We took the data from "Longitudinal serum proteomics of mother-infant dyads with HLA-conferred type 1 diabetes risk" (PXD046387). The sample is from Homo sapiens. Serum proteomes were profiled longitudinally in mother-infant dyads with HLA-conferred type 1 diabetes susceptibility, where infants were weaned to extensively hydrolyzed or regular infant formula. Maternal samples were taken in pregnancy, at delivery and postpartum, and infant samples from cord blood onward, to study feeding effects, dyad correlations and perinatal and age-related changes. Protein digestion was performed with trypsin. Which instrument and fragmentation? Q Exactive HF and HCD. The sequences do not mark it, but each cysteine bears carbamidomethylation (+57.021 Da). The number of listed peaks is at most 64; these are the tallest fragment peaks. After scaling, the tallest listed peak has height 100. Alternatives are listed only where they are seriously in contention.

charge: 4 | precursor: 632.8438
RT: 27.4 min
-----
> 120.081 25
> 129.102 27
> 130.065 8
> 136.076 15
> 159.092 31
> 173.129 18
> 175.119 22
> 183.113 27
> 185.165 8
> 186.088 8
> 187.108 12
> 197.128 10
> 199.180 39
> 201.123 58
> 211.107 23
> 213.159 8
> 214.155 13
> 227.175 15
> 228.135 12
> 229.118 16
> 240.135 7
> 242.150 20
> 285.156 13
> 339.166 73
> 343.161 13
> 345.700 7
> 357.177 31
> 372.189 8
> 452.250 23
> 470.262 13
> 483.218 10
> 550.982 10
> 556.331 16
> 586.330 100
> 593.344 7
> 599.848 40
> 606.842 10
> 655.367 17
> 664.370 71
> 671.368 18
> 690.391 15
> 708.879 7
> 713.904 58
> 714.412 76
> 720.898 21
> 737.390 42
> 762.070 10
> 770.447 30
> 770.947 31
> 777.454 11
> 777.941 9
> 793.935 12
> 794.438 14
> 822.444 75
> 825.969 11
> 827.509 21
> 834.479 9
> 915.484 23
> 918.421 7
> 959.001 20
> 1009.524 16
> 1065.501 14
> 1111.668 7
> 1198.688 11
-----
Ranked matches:
  ILQGVTSWGLGCARPNKPGVYVR | near certain, 99%
Modifications: only the fixed ones
Precursor mass error: -0.8 ppm
Intensity explained: 27%
Cleavages seen: 11 of 22
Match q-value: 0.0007
Protein: Plasminogen (PLG, P00747)
Residues: 773-795
Organism: Homo sapiens
Order not fixed by the main ion series: Q3-V5, C12-K17, G19-V22
Ions assigned: 136.076 = imm. Y; 159.092 = imm. W; 175.119 = y_1; 199.180 = a_2; 227.175 = b_2; 228.135 = internal GLG; 285.156 = internal QGV; 345.700 = y_6++; 593.344 = y_5; 690.391 = y_6; 708.879 = y_12++; 737.390 = y_13++; 793.935 = y_14++; 794.438 = y_14++ isotope; 822.444 = y_15++; 915.484 = y_16++; 959.001 = y_17++; 1009.524 = y_18++